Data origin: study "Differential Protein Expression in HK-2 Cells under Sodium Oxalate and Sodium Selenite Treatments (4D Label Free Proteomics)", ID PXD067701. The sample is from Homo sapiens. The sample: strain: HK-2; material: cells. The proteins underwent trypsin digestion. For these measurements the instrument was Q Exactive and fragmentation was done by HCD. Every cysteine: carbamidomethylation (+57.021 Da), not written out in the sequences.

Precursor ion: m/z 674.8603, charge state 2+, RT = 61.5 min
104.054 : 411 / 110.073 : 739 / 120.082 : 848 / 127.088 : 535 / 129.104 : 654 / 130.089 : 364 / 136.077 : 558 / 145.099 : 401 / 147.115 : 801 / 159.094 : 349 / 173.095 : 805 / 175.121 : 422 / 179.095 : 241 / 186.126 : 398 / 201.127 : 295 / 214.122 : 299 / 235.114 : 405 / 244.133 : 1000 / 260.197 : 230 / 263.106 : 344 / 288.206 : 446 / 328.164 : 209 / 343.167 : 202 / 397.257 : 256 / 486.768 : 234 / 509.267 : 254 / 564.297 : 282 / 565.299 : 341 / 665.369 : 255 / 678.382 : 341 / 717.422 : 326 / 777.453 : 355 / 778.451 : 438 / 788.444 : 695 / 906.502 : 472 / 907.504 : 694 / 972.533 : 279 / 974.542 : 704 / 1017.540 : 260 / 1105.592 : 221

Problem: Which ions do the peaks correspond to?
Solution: M immonium at 104.05 | y1-H2O at 129.10 | y1-NH3 at 130.09 | a2 at 145.10 | y1 at 147.12 | W immonium at 159.09 | b2 at 173.10 | b3 at 244.13 | y6 at 717.42 | y8 at 974.54 | y9 at 1105.59

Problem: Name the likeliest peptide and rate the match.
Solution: TAAMWALQTVEK
Est. probability: 0.99

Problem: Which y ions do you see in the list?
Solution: y1, y6, y8 and y9.

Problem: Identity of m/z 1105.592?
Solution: The peak at m/z 1105.592 is the ion y9, which here means the last 9 residues (MWALQTVEK), charge 1+.